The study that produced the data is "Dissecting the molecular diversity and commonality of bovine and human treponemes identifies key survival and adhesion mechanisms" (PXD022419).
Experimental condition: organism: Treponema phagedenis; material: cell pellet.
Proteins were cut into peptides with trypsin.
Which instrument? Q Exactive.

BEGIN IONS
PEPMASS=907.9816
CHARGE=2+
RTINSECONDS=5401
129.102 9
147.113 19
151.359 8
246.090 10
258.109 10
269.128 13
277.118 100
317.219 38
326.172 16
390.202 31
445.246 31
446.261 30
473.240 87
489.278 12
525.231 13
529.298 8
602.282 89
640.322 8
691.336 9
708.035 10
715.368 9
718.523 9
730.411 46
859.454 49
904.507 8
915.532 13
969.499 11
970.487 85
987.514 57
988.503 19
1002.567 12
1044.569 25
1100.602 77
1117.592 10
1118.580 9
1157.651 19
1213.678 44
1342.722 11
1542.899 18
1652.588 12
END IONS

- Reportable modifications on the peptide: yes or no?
  Yes. Present: cyclisation to pyroglutamate on the N-terminus.

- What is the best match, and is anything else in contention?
  [-17.0265]-QTLFELIQEGNIEGLK [99%]

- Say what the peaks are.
  y1-H2O at 129.102, y1 at 147.113, internal-QE at 258.109, internal-FE at 277.118, y3 at 317.219, b3 at 326.172, internal-LFE at 390.202, a4 at 445.246, y4 at 446.261, b4 at 473.240, b5 at 602.282, b6 at 715.368, y7 at 730.411, y8 at 859.454, y9-H2O at 969.499, y9-NH3 at 970.487, y9 at 987.514, y10 at 1100.602, y11 at 1213.678, y12 at 1342.722